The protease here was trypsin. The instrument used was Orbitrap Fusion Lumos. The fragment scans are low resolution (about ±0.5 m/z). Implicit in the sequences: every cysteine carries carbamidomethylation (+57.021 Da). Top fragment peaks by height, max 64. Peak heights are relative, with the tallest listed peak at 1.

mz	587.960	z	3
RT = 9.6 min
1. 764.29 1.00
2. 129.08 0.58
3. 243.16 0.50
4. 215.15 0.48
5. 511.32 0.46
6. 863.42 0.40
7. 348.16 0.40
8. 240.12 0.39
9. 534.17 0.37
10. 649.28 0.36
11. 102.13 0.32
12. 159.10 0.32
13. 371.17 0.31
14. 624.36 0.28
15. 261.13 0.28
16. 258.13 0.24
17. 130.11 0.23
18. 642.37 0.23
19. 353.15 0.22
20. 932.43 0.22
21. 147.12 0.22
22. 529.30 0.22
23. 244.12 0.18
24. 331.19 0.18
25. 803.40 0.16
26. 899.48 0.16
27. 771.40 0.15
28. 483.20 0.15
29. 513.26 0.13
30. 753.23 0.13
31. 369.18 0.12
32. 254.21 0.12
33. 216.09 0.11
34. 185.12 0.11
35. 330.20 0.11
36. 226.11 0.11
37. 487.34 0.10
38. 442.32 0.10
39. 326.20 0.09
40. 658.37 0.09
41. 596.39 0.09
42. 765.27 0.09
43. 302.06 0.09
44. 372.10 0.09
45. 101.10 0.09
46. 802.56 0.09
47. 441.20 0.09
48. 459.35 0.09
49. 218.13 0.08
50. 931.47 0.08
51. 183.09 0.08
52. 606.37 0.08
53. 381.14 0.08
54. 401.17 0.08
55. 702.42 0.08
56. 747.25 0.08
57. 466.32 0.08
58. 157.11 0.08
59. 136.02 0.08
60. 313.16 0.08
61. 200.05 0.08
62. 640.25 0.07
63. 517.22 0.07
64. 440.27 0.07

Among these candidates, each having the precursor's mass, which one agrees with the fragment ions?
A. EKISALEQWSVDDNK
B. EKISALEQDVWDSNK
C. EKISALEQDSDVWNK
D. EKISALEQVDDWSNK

Pick D, EKISALEQVDDWSNK.

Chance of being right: 99%
Peak assignments: 102.13 is a1, 129.08 is y1-H2O, 147.12 is y1, 159.10 is imm. W, 240.12 is b2-H2O, 243.16 is y2-H2O, 258.13 is b2, 261.13 is y2, 330.20 is y3-H2O, 331.19 is y3-NH3, 348.16 is y3, 353.15 is b3-H2O, 371.17 is b3, 372.10 is b3 iso1, 440.27 is b4-H2O, 441.20 is b4-NH3 or b8-H2O^2, 487.34 is y8-H2O^2, 511.32 is b5-H2O, 517.22 is y4-NH3, 529.30 is b5, 534.17 is y4, 624.36 is b6-H2O, 642.37 is b6, 649.28 is y5, 747.25 is y6-NH3, 764.29 is y6, 765.27 is y6 iso1, 771.40 is b7, 863.42 is y7, 899.48 is b8